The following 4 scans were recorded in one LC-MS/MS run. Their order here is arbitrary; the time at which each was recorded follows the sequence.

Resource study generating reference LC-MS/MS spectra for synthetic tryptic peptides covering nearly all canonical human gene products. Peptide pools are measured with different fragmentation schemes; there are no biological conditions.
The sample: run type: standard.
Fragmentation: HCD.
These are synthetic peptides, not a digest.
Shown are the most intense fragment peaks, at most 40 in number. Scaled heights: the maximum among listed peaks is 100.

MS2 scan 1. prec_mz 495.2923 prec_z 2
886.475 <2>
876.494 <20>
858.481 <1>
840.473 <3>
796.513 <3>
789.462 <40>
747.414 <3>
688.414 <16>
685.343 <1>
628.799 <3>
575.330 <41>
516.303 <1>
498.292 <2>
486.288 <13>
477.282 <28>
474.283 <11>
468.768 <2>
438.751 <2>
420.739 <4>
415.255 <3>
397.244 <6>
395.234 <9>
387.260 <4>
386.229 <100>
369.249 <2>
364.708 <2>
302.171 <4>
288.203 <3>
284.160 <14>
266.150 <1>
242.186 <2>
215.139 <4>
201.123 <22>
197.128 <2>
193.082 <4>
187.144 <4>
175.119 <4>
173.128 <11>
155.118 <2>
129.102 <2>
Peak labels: 175.119 is y1 | 288.203 is y2 | 474.283 is y3 | 575.330 is y4 | 688.414 is y5 | 789.462 is y6 | 395.234 is y6++ | 876.494 is y7 | 438.751 is y7++ | 201.123 is b2 | 302.171 is b3 | 415.255 is b4 | 516.303 is b5 | 386.229 is y6-H2O++ | 858.481 is y7-H2O | 284.160 is b3-H2O | 397.244 is b4-H2O | 498.292 is b5-H2O | 173.128 is a2 | 387.260 is a4 | 486.288 is p-H2O++ | 187.144 is TI-CO internal | 197.128 is TI-H2O internal | 215.139 is TI internal
Candidate sequences:
* LSTITWIR | 99%
Elution time: 41.3 minutes

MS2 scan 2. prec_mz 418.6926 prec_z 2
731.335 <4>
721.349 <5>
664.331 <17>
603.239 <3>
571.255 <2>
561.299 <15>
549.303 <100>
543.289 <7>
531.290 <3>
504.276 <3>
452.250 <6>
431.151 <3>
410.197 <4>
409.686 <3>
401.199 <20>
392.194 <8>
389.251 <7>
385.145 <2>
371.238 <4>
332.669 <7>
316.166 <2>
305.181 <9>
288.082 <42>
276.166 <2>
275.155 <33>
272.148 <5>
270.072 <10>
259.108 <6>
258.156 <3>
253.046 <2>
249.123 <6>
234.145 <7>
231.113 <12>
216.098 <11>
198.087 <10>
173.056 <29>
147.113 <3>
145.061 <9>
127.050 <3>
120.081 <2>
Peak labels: 147.113 is y1 | 234.145 is y2 | 305.181 is y3 | 452.250 is y4 | 549.303 is y5 | 275.155 is y5++ | 664.331 is y6 | 332.669 is y6++ | 721.349 is y7 | 173.056 is b2 | 288.082 is b3 | 603.239 is b6 | 531.290 is y5-H2O | 270.072 is b3-H2O | 145.061 is a2 | 409.686 is p-H2O++ | 316.166 is PFA internal | 120.081 is immonium F
Candidate sequences:
* DGDPFASK | 99%
Elution time: 23.3 minutes

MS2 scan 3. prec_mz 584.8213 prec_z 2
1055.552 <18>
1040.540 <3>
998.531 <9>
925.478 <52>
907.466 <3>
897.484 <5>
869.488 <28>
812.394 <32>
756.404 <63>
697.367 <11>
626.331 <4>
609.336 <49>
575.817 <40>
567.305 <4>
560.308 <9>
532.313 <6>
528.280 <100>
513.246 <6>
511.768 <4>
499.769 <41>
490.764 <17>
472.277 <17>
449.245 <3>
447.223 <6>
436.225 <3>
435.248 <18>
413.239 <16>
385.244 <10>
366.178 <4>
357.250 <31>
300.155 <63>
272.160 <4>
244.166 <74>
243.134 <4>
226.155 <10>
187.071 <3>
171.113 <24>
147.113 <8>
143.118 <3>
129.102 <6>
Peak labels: 147.113 is y1 | 244.166 is y2 | 357.250 is y3 | 472.277 is y4 | 609.336 is y5 | 756.404 is y6 | 869.488 is y7 | 435.248 is y7++ | 998.531 is y8 | 499.769 is y8++ | 1055.552 is y9 | 528.280 is y9++ | 171.113 is b2 | 300.155 is b3 | 413.239 is b4 | 560.308 is b5 | 697.367 is b6 | 812.394 is b7 | 925.478 is b8 | 511.768 is b9++ | 129.102 is y1-H2O | 226.155 is y2-H2O | 490.764 is y8-H2O++ | 907.466 is b8-H2O | 143.118 is a2 | 272.160 is a3 | 385.244 is a4 | 532.313 is a5 | 897.484 is a8 | 575.817 is p-H2O++ | 187.071 is GE internal | 243.134 is EL internal | 366.178 is HDL internal | 447.223 is GELF internal | 513.246 is LFHD internal
Candidate sequences:
* LGELFHDLPK | 99%
Elution time: 39.0 minutes

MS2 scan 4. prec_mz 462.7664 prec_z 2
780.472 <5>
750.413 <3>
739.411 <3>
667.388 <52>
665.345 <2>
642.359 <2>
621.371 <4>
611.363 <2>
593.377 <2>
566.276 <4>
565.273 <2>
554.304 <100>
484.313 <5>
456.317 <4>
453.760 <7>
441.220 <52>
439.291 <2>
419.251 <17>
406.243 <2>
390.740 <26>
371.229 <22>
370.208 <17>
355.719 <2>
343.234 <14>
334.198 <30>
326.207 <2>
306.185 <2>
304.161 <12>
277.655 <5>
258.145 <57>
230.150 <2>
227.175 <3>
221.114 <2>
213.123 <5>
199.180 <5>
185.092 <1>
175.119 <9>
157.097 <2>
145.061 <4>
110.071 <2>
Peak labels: 175.119 is y1 | 304.161 is y2 | 441.220 is y3 | 554.304 is y4 | 277.655 is y4++ | 667.388 is y5 | 334.198 is y5++ | 780.472 is y6 | 390.740 is y6++ | 419.251 is y7++ | 145.061 is b2 | 258.145 is b3 | 371.229 is b4 | 484.313 is b5 | 621.371 is b6 | 750.413 is b7 | 230.150 is a3 | 343.234 is a4 | 456.317 is a5 | 593.377 is a6 | 453.760 is p-H2O++ | 199.180 is LI-CO internal | 227.175 is LI internal | 110.071 is immonium H
Candidate sequences:
* SGLILHER | 99%
Elution time: 23.0 minutes